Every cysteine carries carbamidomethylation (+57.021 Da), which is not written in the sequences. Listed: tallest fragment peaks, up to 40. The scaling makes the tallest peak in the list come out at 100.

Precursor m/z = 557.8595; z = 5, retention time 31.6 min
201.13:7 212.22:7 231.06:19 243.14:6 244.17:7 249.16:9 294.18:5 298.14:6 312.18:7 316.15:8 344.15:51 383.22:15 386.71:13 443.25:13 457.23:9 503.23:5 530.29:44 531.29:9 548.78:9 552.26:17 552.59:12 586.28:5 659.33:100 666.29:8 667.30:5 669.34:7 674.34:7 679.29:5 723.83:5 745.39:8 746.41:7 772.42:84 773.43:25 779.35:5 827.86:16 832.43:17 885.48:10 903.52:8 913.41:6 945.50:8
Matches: {"QATYGYYLGNPAEFHDSSDHHTFK": "probable, 90%"}
Molecular formula: C126H169N33O40; Monoisotopic mass: 2784.2205 Da; Cleavages seen: 6 of 23; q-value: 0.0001; Protein: Reticulocalbin-1 (RCN1, Q15293); Organism: Homo sapiens; Measured neutral mass: 2784.261 Da
Assigned peaks:
y2: 294.18
b5-H2O: 503.23
b6-H2O: 666.29
y5: 669.34
y11++: 679.29
y13++: 779.35
y14++: 827.86
y16++: 913.41

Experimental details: Organism(s): Homo sapiens. Recorded for this sample: strain: HK-2; material: cells; treatment: sodium oxalate. Protease: trypsin. The instrument was Q Exactive, and the fragmentation method was HCD.